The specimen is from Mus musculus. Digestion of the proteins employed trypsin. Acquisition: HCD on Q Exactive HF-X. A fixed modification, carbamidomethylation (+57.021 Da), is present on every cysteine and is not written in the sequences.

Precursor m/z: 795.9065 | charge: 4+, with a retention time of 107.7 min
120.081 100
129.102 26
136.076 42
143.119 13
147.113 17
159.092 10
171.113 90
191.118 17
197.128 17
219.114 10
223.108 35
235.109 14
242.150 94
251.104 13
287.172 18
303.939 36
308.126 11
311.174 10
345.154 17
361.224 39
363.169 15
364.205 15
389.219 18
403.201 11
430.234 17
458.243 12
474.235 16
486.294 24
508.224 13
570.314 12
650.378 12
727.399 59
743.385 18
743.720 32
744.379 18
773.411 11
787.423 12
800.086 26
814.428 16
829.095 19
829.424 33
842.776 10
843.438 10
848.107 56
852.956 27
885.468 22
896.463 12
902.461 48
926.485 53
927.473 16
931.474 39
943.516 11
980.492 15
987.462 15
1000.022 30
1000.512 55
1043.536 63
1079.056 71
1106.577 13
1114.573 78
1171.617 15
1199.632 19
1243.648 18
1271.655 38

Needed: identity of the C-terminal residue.
Lysine, written K.

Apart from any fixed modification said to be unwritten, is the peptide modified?
No reportable modification.

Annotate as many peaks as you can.
120.081 → imm(F)
129.102 → y1-H2O
136.076 → imm(Y)
143.119 → a2
147.113 → y1
171.113 → b2
191.118 → int. AF-CO
219.114 → int. AF
223.108 → int. SY-CO
235.109 → int. FS
242.150 → b3
251.104 → int. SY
308.126 → int. SYG
361.224 → a4
363.169 → int. GAFS
364.205 → y7^2+
389.219 → b4
458.243 → b5-H2O
486.294 → y4
727.399 → y7
743.385 → y21^3+
743.720 → y21^3+ M+1
800.086 → y23^3+
814.428 → y8
829.095 → y24^3+
829.424 → y24^3+ M+1
848.107 → y25^3+
852.956 → y16^2+
885.468 → y9
902.461 → y26^3+
926.485 → y17^2+
931.474 → b28^3+
980.492 → y28^3+
1000.022 → y18^2+
1043.536 → y19^2+
1079.056 → y20^2+
1114.573 → y21^2+
1199.632 → y23^2+
1271.655 → y25^2+

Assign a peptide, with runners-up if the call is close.
IGAFSYGSGLAASFFSFRVSKDASPGSPLEK (near certain)
Apparently also in the isolation window: TFVFSEKPVFVYGLLTEPGEK (3+, m/z 796.42): y4 430.234, y7 773.411, y9 943.516, y10 1106.577